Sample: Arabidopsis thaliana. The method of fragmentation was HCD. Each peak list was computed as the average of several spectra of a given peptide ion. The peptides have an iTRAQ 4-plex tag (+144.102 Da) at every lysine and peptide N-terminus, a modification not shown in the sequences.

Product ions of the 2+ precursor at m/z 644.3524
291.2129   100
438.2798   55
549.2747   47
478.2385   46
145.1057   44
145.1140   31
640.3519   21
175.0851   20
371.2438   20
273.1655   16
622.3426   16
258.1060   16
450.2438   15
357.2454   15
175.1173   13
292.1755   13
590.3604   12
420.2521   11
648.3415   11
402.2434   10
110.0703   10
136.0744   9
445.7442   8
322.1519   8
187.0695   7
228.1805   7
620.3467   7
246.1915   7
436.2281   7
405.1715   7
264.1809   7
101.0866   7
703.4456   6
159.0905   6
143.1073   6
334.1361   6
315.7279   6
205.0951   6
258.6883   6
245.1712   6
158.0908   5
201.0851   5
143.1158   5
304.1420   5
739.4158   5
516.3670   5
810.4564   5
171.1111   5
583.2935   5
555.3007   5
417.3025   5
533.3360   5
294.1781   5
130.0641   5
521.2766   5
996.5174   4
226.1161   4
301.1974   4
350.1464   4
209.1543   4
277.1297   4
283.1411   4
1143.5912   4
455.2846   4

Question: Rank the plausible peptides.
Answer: FGEAVW[+15.9949]FK [0.99]

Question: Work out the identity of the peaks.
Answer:
mz,ion
291.2129,y_1
438.2798,y_2
640.3519,y_3
739.4158,y_4
810.4564,y_5
996.5174,y_7
292.1755,b_1
478.2385,b_3
549.2747,b_4
648.3415,b_5
622.3426,y_3-H2O
264.1809,a_1
450.2438,a_3
521.2766,a_4
620.3467,a_5
143.1158,internal-AV-CO
171.1111,internal-AV
187.0695,internal-GE
201.0851,internal-EA
258.1060,internal-GEA
322.1519,internal-W[+15.9949]F-CO
350.1464,internal-W[+15.9949]F
159.0905,W immonium
145.1057,tag ion